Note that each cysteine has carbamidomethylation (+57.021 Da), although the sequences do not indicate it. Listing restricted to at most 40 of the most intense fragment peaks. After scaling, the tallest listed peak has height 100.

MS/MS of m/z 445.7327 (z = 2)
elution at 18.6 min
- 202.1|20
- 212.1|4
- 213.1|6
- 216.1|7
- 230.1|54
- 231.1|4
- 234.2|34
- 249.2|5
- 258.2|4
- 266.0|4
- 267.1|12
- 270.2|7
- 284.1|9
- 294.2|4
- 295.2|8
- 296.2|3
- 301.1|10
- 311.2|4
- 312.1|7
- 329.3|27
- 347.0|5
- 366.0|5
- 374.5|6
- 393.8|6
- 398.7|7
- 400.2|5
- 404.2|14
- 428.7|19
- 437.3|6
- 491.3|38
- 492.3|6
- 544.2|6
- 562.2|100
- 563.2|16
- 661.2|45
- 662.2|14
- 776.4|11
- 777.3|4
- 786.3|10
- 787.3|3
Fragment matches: 234.2 -> y2; 347.0 -> y3; 404.2 -> y4; 491.3 -> y5; 562.2 -> y6; 661.2 -> y7; 776.4 -> y8; 230.1 -> b2; 400.2 -> b4; 216.1 -> y2-H2O; 212.1 -> b2-H2O; 213.1 -> b2-NH3; 311.2 -> b3-H2O; 312.1 -> b3-NH3; 202.1 -> a2; 301.1 -> a3; 329.3 -> b3 or y3-H2O; 492.3 -> y5 iso1; 563.2 -> y6 iso1; 662.2 -> y7 iso1; 777.3 -> y8 iso1
Best candidate: NDVASGISK
Chance of being right: 99%
Modifications: none | Error: +0.4 ppm | Intensity explained: 77% | Taxon: Bacillus subtilis | Stretches of unproven order: S8-K9

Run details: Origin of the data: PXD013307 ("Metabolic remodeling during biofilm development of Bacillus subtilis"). This one is from Bacillus subtilis subsp. subtilis NCIB 3610 = ATCC 6051 = DSM 10. Sample conditions: strain: NCIB 3610; material: pellicle biofilm cells; time: 32 h. Proteolytic enzyme: trypsin. The fragments were produced by HCD. Fragments were measured at unit resolution, so match them within 0.5 m/z.